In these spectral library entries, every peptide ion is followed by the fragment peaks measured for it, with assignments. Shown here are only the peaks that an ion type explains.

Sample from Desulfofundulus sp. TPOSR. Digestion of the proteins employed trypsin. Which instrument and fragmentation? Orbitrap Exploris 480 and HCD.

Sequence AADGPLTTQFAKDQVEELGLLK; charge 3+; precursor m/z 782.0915
102.06 : 31 immonium E,
115.09 : 85 a2,
120.08 : 70 immonium F,
129.10 : 85 y1-H2O,
143.08 : 77 b2,
147.11 : 21 y1,
155.08 : 18 GP internal,
183.15 : 37 PL-CO internal,
211.15 : 19 PL internal,
244.10 : 22 DQ internal,
258.11 : 33 b3,
260.20 : 20 y2,
315.13 : 27 b4,
525.27 : 19 b6,
672.44 : 21 y6,
709.35 : 20 b8-H2O,
859.97 : 66 y15++,
910.50 : 100 y16++,
967.05 : 30 y17++,
1015.56 : 74 y18++,
1044.08 : 43 y19++,
1101.59 : 58 y20++,
1143.63 : 28 y10
Conf.: very high, 99%

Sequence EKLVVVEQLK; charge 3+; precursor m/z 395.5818
101.07 : 22 immonium Q,
102.06 : 11 a1,
129.10 : 41 y1-H2O,
130.09 : 18 y1-NH3,
147.11 : 24 y1,
240.14 : 17 b2-H2O,
260.20 : 27 y2,
308.69 : 9 y5++,
353.22 : 23 b3-H2O,
357.18 : 20 VEQ internal,
370.25 : 15 y3-H2O,
371.23 : 25 b3,
388.26 : 19 y3,
440.33 : 6 KLVV internal,
452.29 : 46 b4-H2O,
470.30 : 54 b4,
499.29 : 35 y4-H2O,
517.30 : 82 y4,
541.37 : 6 a5,
551.36 : 27 b5-H2O,
569.37 : 21 b5,
616.37 : 100 y5,
715.43 : 9 y6
Conf.: very high, 99%

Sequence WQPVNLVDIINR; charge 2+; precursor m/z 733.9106
101.07 : 5 immonium Q,
159.09 : 42 immonium W,
169.13 : 12 PV-CO internal,
175.12 : 8 y1,
197.13 : 11 PV internal,
287.15 : 5 a2,
298.12 : 31 b2-NH3,
311.17 : 8 PVN internal,
315.15 : 24 b2,
424.26 : 10 PVNL internal,
515.33 : 15 y4,
576.84 : 9 y10++,
577.34 : 11 y10++ M+1,
630.36 : 13 y5,
631.87 : 5 y11-H2O++,
729.43 : 12 y6,
842.52 : 7 y7,
956.56 : 24 y8,
1152.68 : 100 y10
Conf.: very high, 99%

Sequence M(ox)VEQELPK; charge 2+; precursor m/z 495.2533
101.07 : 5 immonium Q,
101.11 : 5 immonium K,
102.06 : 7 immonium E,
129.10 : 28 y1-H2O,
130.09 : 10 y1-NH3,
147.11 : 20 y1,
183.11 : 5 b2-CH4SO,
219.12 : 77 a2,
226.16 : 21 y2-H2O,
244.17 : 100 y2,
247.11 : 15 b2,
312.16 : 7 b3-CH4SO,
357.25 : 14 y3,
369.14 : 13 EQE-H2O internal,
376.16 : 10 b3,
387.15 : 18 EQE internal,
463.26 : 46 precursor-CH4SO++,
463.76 : 46 precursor-CH4SO++ M+1,
468.28 : 6 y4-H2O,
486.29 : 10 y4,
597.33 : 18 y5-NH3,
614.35 : 19 y5,
633.26 : 5 b5,
725.38 : 10 y6-H2O,
726.37 : 8 y6-NH3,
743.39 : 63 y6,
842.47 : 14 y7
Conf.: very high, 99%